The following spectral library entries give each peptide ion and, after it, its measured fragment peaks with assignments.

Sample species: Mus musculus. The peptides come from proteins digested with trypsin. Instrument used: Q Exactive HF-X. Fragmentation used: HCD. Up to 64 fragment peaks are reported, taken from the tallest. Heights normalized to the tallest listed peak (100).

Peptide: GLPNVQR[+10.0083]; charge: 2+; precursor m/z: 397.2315
70.066 = 91 (immonium P),
72.081 = 32 (immonium V),
74.061 = 9,
84.045 = 20 (immonium Q-NH3),
84.081 = 21,
86.097 = 79 (immonium L/I),
120.081 = 27,
129.102 = 35,
143.118 = 100 (a2),
155.127 = 16,
171.113 = 18 (b2),
185.127 = 27 (y1),
201.123 = 8,
212.103 = 19 (int PN),
215.300 = 5,
223.155 = 4,
251.150 = 4,
295.154 = 4,
303.665 = 21 (y5-NH3^2),
311.678 = 8,
312.178 = 82 (y5^2),
313.186 = 8 (y2),
412.254 = 22 (y3),
414.245 = 3,
439.226 = 2,
481.284 = 2,
492.243 = 2,
509.272 = 6 (y4-NH3),
525.297 = 5,
526.297 = 40 (y4),
537.263 = 2,
542.339 = 10,
605.324 = 3,
610.323 = 5,
622.348 = 6,
623.350 = 57 (y5)
Estimated probability: 0.99